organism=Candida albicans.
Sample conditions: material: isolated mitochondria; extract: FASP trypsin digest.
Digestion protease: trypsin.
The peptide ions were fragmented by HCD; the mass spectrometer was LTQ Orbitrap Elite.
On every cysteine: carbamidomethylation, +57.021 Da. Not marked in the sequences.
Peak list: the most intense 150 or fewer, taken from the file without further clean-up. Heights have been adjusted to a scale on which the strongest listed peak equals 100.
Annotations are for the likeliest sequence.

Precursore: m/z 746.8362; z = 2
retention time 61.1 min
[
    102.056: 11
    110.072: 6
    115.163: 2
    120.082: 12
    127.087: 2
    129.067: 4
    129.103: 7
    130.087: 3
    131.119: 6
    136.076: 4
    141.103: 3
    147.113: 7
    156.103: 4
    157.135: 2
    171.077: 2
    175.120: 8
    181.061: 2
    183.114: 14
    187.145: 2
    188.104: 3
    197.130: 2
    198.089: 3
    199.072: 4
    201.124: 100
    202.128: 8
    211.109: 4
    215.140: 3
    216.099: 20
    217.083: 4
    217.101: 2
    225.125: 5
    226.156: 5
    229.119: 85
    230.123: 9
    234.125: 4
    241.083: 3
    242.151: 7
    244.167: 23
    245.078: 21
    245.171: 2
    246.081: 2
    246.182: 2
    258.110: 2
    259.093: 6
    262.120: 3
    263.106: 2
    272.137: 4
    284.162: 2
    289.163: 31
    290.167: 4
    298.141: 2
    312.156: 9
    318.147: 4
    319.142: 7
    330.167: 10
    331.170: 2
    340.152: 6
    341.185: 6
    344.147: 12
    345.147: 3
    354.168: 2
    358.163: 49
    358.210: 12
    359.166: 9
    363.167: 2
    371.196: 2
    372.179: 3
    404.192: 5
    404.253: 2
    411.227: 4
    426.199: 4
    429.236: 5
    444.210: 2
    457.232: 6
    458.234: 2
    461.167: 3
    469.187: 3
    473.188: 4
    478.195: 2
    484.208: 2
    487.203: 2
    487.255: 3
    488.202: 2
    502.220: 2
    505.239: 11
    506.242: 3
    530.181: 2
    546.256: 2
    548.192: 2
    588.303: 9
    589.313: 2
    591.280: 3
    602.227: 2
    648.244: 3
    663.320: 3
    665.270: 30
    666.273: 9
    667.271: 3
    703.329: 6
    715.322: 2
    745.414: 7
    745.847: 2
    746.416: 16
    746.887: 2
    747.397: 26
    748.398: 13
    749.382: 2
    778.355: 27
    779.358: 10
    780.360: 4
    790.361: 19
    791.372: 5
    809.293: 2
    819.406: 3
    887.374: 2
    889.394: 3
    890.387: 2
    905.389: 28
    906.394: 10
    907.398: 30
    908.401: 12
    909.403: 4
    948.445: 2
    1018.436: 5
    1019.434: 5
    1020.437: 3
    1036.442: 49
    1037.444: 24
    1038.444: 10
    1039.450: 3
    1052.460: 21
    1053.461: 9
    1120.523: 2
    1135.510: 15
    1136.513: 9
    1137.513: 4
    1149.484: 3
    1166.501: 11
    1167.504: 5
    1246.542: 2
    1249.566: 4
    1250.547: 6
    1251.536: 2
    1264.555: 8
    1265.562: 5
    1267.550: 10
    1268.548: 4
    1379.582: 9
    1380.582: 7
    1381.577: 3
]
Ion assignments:
ion	m/z
y1 +R	175.120
y2 +N	289.163
y3 +D	404.192
y4 +T	505.239
y5 +C	665.270
y6 +L	778.355
y7 +E	907.398
y8 +E	1036.442
y9 +V	1135.510
y10 +E	1264.555
y11 +D	1379.582
b2 +ID	229.119
b3 +E	358.163
b4 +V	457.232
b6 +EE	715.322
y2-NH3	272.137
y5-NH3	648.244
y7-H2O	889.394
y8-H2O	1018.436
y10-H2O	1246.542
b2-H2O	211.109
b3-H2O	340.152
a2	201.124
a3	330.167
a4	429.236
int TD-H2O	199.072
int TD	217.083
int EE-H2O	241.083
int DE	245.078
int EE	259.093
int DEV	344.147
int EEL-H2O	354.168
int EEL	372.179
int DEVE	473.188
int EVEE	487.203
imm E	102.056
a2+i	202.128
b2+i	230.123
int DE+i	246.081
y2+i	290.167
a3+i	331.170
int DEV+i	345.147
b3+i	359.166
b4+i	458.234
y4+i	506.242
y5+i	666.273
y5+2i	667.271
y6+i	779.358
y6+2i	780.360
y7+i	908.401
y7+2i	909.403
y8-H2O+i	1019.434
y8-H2O+2i	1020.437
y8+i	1037.444
y8+2i	1038.444
y8+3i	1039.450
y9+i	1136.513
y9+2i	1137.513
y10+i	1265.562
y11+i	1380.582
y11+2i	1381.577
Top candidate: IDEVEELCTDNR [0.99]
Modified residues: only the fixed ones | Elemental formula: C59H97N17O26S | Precursor error: +4.5 ppm | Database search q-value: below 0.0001 | Source protein: Nuc2p (NUC2, Q5AH07) | Residues: 270-281 | Species: Candida albicans | Precursor neutral mass: 1491.658 Da | Stretches of unproven order: none